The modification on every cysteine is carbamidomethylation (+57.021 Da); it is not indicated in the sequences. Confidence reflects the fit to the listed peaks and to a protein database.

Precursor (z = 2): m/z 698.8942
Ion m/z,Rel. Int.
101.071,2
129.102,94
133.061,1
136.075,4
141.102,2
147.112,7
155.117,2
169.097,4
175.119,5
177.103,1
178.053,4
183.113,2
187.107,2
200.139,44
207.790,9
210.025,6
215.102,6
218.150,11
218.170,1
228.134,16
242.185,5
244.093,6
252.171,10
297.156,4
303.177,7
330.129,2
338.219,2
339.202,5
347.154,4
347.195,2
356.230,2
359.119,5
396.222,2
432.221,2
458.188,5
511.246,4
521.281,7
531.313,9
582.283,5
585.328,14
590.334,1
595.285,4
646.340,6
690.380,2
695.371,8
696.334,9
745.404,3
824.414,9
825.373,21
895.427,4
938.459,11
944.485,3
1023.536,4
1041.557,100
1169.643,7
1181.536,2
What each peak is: 101.071 imm. Q; 129.102 y1-H2O; 141.102 internal PA-CO; 147.112 y1; 169.097 internal PA; 187.107 internal VD-CO; 200.139 a2; 215.102 internal VD; 218.150 y2; 228.134 b2; 242.185 internal LK; 297.156 internal PAQ; 338.219 b3-H2O; 339.202 b3-NH3; 347.195 y3; 356.230 b3; 396.222 internal PAQV; 521.281 y10^2; 531.313 y5; 585.328 y11^2; 646.340 y6; 690.380 precursor-NH3^2; 745.404 y7; 1023.536 y10-H2O; 1041.557 y10; 1169.643 y11
Best hit: NLKPAQVDALEAK [very high]
Share of listed intensity explained: 70%
Protein: Integral membrane protein (RAM_06250, A0A9R0NSF2)
Taxon: Amycolatopsis mediterranei
Measured neutral mass: 1395.774 Da

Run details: Sample: Amycolatopsis mediterranei S699. Protein digestion was performed with trypsin. MS instrument: Q Exactive.